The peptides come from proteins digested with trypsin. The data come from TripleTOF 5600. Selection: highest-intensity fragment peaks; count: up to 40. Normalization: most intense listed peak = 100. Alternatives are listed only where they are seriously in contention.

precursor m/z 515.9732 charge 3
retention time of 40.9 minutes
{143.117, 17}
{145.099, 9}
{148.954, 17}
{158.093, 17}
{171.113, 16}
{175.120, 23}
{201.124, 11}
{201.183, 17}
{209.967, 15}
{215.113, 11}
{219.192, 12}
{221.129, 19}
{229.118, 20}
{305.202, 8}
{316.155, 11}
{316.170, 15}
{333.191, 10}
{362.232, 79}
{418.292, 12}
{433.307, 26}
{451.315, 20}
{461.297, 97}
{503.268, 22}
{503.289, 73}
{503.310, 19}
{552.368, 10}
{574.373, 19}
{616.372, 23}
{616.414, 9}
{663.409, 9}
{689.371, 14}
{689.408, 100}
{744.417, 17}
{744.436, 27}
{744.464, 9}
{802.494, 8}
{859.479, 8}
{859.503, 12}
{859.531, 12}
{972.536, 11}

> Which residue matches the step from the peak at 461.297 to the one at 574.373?
Taking the difference yields 113.076, in agreement with leucine or isoleucine (L/I), residue mass 113.084.

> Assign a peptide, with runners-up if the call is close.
{"[+304.2054]-GVIDLGALGITGR": "almost certain, 99%"}

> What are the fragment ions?
y1 175.120, y3 333.191, y5 503.289, y6 616.372, y8 744.436, y10 972.536, b1 362.232, b2 461.297, b3 574.373, b4 689.408, b5 802.494, b6 859.531, y1-17 158.093, y2-17 215.113, y3-17 316.155, a2 433.307, int(LG-28) 143.117, int(LG) 171.113, int(ID) 229.118

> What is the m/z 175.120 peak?
m/z 175.120, ion y1, the last residue (R), charge 1+.

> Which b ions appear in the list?
b1, b2, b3, b4, b5 and b6.

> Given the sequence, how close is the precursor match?
Expected m/z 515.9804; deviation -13.9 ppm.

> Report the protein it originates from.
non-specific serine/threonine protein kinase (PIK3R4, A0ABI7ZKW2), residues 817 to 829.